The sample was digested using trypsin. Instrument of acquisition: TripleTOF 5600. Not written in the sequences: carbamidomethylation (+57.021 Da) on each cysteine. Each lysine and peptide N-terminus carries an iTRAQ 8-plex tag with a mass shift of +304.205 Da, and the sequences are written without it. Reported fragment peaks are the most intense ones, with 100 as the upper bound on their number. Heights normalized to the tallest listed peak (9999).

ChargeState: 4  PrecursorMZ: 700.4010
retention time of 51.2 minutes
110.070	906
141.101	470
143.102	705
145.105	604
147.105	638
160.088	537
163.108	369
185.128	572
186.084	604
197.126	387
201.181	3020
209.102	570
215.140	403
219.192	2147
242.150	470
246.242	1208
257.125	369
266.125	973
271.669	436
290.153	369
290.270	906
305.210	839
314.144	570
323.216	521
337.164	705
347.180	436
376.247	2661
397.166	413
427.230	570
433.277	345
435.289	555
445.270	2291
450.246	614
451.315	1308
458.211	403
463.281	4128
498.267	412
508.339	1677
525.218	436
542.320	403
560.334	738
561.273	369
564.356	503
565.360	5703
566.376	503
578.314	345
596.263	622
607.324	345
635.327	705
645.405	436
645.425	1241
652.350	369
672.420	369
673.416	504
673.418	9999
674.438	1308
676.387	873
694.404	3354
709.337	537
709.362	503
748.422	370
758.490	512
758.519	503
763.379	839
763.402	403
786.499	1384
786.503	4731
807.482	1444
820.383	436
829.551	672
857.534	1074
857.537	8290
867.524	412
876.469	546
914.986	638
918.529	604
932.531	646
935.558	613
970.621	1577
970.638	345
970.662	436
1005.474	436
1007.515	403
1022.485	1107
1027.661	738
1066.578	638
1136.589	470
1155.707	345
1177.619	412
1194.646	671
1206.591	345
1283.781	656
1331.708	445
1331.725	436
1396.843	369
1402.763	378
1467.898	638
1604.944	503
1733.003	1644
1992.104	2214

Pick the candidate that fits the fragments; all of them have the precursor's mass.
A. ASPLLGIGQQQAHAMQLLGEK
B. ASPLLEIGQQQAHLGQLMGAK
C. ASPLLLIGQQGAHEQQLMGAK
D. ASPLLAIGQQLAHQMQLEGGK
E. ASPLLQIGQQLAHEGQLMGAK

D.

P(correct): 0.99
Fragment assignments:
imm H: 110.070
int LA: 185.128
int AH: 209.102
int QL: 242.150
int QQ: 257.125
int HQ: 266.125
cleaved tag: 305.210
int GQQ: 314.144
int AHQ: 337.164
b1: 376.247
int HQM: 397.166
int IGQQ: 427.230
a2: 435.289
b2-H2O: 445.270
int QLAH: 450.246
y1: 451.315
b2: 463.281
y2: 508.339
b3-H2O: 542.320
b3: 560.334
y3: 565.360
a4: 645.425
b4: 673.418
y4-H2O: 676.387
y4: 694.404
b5: 786.503
y5: 807.482
b6: 857.537
y14++: 914.986
y6-NH3: 918.529
b15++: 932.531
y6: 935.558
b7: 970.621
b8: 1027.661
y7: 1066.578
b9: 1155.707
y8-NH3: 1177.619
y8: 1194.646
b10: 1283.781
y9: 1331.708
b11: 1396.843
y10: 1402.763
b12: 1467.898
b13: 1604.944
b14: 1733.003
b16: 1992.104